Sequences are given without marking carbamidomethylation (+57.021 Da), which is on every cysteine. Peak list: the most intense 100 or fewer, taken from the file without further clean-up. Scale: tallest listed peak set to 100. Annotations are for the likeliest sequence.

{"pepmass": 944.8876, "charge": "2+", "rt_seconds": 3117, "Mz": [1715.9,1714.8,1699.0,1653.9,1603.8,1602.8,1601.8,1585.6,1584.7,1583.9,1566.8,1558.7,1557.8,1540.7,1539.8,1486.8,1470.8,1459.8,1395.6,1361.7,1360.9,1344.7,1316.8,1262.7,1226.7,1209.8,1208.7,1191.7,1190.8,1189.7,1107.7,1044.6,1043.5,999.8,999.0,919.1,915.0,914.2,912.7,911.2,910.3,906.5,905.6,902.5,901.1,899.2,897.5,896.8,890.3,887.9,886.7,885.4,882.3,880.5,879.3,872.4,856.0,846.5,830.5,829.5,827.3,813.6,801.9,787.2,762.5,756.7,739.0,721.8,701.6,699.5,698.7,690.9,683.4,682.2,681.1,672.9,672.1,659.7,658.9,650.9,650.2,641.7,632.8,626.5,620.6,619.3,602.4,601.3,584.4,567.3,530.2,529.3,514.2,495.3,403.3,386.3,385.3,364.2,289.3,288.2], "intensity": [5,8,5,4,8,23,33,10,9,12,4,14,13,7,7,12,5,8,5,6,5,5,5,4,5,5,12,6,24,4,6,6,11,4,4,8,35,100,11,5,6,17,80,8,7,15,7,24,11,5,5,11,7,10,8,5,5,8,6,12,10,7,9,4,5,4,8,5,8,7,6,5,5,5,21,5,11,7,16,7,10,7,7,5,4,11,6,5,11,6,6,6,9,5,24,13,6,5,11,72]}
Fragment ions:
288.2  y2
403.3  y3
619.3  y5
846.5  y7
1107.7  y9
1208.7  y10
567.3  b5
681.1  b6
1043.5  b9
1486.8  b13
1601.8  b14
1714.8  b15
385.3  y3-H2O
514.2  y4-H2O
601.3  y5-H2O
602.4  y5-NH3
829.5  y7-NH3
1190.8  y10-H2O
1583.9  b14-H2O
386.3  a4 or y3-NH3
682.2  b6 13C
830.5  y7-NH3 13C
1044.6  b9 13C
1209.8  y10 13C
1602.8  b14 13C
1715.9  b15 13C
Match: ANNNDNTFNQVSEDLR with a calcium ion in place of two protons (+37.947 Da); the site is not settled
Match confidence: 90%
Measured neutral mass: 1887.761 Da

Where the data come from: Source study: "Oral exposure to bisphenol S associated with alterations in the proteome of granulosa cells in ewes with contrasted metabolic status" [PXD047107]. The sample was prepared from Ovis aries. Granulosa cells lysed in SDS buffer; 50 µg protein run on SDS-PAGE, cut into 4 strips, in-gel reduced, alkylated, trypsin digested, C18 cleaned; nanoLC (C18, 90 min gradient) on LTQ Orbitrap Velos Pro, positive DDA top-20 CID. Sample details: strain: Ile-de-France; material: granulosa cells from preovulatory follicles; fraction: gel band 2. Protein cleavage by trypsin. MS/MS acquired on LTQ Orbitrap Velos. Expect fragment mass errors of up to 0.5 m/z.